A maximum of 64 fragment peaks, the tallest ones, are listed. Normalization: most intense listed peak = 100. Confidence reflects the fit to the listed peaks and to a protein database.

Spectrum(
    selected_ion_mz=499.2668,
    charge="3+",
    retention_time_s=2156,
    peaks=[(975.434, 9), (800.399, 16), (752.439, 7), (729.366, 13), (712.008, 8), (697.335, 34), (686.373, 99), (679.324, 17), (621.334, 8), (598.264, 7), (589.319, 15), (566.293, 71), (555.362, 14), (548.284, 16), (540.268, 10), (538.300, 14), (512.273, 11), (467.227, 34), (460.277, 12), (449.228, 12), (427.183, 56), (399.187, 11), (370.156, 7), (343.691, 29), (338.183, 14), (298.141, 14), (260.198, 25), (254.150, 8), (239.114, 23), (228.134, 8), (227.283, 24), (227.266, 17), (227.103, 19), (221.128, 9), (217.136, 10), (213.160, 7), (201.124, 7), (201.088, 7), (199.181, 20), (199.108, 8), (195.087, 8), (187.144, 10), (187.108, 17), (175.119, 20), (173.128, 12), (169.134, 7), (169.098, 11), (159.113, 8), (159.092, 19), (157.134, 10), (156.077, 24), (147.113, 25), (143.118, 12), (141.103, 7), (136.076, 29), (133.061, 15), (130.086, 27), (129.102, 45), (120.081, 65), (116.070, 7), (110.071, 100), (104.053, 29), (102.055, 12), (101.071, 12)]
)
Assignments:
110.071,immonium H
686.373,y(6)
566.293,b(5)
427.183,PEAE internal
129.102,y(1)-H2O
697.335,b(6)
467.227,b(4)
343.691,y(6)++
104.053,immonium M
130.086,y(1)-NH3
260.198,y(2)
147.113,y(1)
239.114,b(2)
227.103,PE internal
679.324,b(6)-H2O
548.284,b(5)-H2O
589.319,y(5)
298.141,PEA internal
538.300,a(5)
338.183,b(3)
173.128,TV-CO internal
102.055,immonium E
460.277,y(4)
540.268,PEAEI internal
199.108,PE-CO internal
201.124,TV internal
201.088,EA internal
Candidate peptides:
1. HTVEVMIPEAEIK [99%]
Modified residues: none
Molecular formula: C66H110N16O21S
Mass error: +2.2 ppm
Intensity explained: 60%
Order not shown by the fragments: H1-T2, A10-E11

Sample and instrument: Proteins were cut into peptides with trypsin. MS2 fragmentation method: HCD.